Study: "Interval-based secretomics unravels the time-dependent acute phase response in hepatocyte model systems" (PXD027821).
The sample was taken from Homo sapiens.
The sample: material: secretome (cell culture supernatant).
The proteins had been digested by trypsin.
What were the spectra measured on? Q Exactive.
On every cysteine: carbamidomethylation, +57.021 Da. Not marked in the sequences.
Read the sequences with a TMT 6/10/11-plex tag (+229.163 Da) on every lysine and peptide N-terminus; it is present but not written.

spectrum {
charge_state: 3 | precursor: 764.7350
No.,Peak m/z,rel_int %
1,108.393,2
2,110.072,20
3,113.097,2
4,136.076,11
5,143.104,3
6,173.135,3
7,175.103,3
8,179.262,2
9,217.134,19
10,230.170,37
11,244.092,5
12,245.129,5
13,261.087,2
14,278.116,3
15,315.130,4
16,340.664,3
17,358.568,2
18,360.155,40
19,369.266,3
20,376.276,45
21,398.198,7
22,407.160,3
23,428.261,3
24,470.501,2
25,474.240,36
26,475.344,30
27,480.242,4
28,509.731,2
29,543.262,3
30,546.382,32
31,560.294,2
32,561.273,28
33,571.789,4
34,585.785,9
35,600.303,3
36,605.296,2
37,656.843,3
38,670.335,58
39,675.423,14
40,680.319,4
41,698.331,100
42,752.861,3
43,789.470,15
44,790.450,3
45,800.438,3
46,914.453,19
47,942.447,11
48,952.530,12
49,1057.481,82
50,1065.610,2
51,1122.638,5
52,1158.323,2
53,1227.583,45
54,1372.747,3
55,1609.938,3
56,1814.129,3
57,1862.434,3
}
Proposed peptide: EDSHPFDLGLYNEAVK
Estimated confidence: confident, 99%
Formula: C98[13C]8H160N22[15N]2O32; Theoretical neutral mass: 2291.1840 Da; Organism: Homo sapiens; Order not shown by the fragments: E1-D2
Ion assignments: b4 at 698.331; b7 at 1057.481; a4 at 670.335; b9 at 1227.583; y1 at 376.276; int(PFD) at 360.155; whole tag at 230.170; b2 at 474.240; y3 at 546.382; y2 at 475.344; b3 at 561.273; imm(H) at 110.072; a6 at 914.453; int(PF-CO) at 217.134; y5 at 789.470; y4 at 675.423; y6 at 952.530; imm(Y) at 136.076; b6 at 942.447; b8^2 at 585.785; b5^2 at 398.198; y8 at 1122.638; int(NE) at 244.092; int(PF) at 245.129; b4-H2O at 680.319; int(NEA) at 315.130; b4-H2O^2 at 340.664; int(YN) at 278.116; b3-H2O at 543.262; y7 at 1065.610; b9-H2O^2 at 605.296